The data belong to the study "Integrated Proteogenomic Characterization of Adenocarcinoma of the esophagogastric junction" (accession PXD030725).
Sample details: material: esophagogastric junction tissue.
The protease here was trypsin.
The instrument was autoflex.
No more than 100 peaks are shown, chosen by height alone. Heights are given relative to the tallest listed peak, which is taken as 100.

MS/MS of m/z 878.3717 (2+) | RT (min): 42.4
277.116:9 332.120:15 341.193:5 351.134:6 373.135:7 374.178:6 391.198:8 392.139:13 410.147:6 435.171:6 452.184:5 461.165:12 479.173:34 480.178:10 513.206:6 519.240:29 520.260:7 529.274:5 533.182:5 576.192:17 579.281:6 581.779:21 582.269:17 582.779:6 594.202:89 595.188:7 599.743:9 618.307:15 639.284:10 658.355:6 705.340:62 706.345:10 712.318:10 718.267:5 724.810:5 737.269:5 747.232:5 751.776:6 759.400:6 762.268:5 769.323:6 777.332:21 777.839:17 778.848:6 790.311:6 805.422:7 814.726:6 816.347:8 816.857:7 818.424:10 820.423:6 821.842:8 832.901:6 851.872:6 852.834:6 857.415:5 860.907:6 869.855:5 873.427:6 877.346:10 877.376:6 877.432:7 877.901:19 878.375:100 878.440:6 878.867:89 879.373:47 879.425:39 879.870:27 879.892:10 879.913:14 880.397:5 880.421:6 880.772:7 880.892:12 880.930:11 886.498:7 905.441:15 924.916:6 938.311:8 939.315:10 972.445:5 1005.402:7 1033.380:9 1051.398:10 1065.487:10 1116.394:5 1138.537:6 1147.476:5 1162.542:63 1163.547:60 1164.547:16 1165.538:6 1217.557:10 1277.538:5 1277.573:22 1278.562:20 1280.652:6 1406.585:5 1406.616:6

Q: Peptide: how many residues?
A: Peptide length = 15 residues.

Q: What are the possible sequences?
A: N(deam)SFEDPC(cam)SLSVENEK (99%)

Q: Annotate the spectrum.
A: FE internal 277.12 | b3-H2O+ 332.12 | ENE internal 373.14 | b4-H2O+ 461.17 | b4+ 479.17 | b4+ iso1 480.18 | y4+ 519.24 | b5-H2O+ 576.19 | y10++ 581.78 | b5+ 594.20 | y5+ 618.31 | y11++ 639.28 | y6+ 705.34 | y6+ iso1 706.35 | y13++ 777.33 | y13++ iso1 777.84 | y7+ 818.42 | p-NH3++ 869.86 | p++ 878.38 | y8+ 905.44 | b8+ 938.31 | b9-H2O+ 1033.38 | b9+ 1051.40 | y9+ 1065.49 | y10+ 1162.54 | y10+ iso1 1163.55 | y10+ iso2 1164.55 | y11+ 1277.57 | y12+ 1406.62

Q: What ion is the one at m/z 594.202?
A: The peak at m/z 594.202 is the ion b5+, which here means the first 5 residues (NSFED), charge 1+.

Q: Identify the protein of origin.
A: Mucin-5AC (MUC5AC, P98088), residues 611 to 625.

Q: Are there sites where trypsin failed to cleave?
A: No.